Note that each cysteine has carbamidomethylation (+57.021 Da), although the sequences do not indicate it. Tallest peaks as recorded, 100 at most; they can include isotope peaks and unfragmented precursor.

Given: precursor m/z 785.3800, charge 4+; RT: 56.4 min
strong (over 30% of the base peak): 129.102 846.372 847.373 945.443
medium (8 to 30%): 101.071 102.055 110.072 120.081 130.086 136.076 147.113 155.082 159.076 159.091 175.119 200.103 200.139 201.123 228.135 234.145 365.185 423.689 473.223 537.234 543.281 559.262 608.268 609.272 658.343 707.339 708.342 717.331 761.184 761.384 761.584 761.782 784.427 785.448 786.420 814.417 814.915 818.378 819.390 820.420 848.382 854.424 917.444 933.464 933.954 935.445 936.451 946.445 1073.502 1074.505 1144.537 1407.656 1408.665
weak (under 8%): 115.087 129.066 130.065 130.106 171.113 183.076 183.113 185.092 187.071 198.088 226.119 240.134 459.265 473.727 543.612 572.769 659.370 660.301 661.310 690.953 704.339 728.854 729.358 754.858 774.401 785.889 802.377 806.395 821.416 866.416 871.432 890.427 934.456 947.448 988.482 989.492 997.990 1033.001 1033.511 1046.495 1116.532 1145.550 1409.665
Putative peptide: SRWETGEVQAQSAAKTPSCKDIVAGDMSK via the M+1 peak, high
Modified residues: only the fixed ones
Elemental formula: C130H213N39O47S2
Matched intensity: 66%
Protein's organism: Homo sapiens
Stretches of unproven order: S1-E4, T5-G6, S12-A13, A14-K15, P17-K20, G25-D26
What each peak is: 101.071 Imm-Q; 102.055 Imm-E; 129.066 internal AG; 129.102 y1-H2O; 130.086 y1-NH3; 130.106 y1-H2O iso1; 147.113 y1; 159.076 internal TG; 159.091 Imm-W; 171.113 internal VA; 185.092 internal PS; 187.071 internal GE; 200.103 internal QA; 200.139 internal AK; 228.135 internal VQ; 234.145 y2; 365.185 y3; 423.689 b7++; 473.223 b8++; 473.727 b8++ iso1; 537.234 y5; 559.262 b4; 572.769 b10++; 608.268 y6; 609.272 y6 iso1; 704.339 y13++; 707.339 y7; 708.342 y7 iso1; 717.331 b6; 754.858 y14++; 806.395 b15-H2O++; 818.378 a7; 820.420 y8; 846.372 b7; 847.373 b7 iso1; 848.382 b7 iso2; 854.424 y16++; 917.444 y9-H2O; 933.464 y18++; 935.445 y9; 936.451 y9 iso1; 945.443 b8; 946.445 b8 iso1; 947.448 b8 iso2; 988.482 y19-H2O++; 1033.001 y20++; 1033.511 y20++ iso1; 1073.502 b9; 1074.505 b9 iso1; 1144.537 b10; 1145.550 b10 iso1; 1407.656 y13; 1408.665 y13 iso1; 1409.665 y13 iso2

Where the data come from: This one is from Homo sapiens. The digestion used trypsin. Fragmentation was carried out by HCD.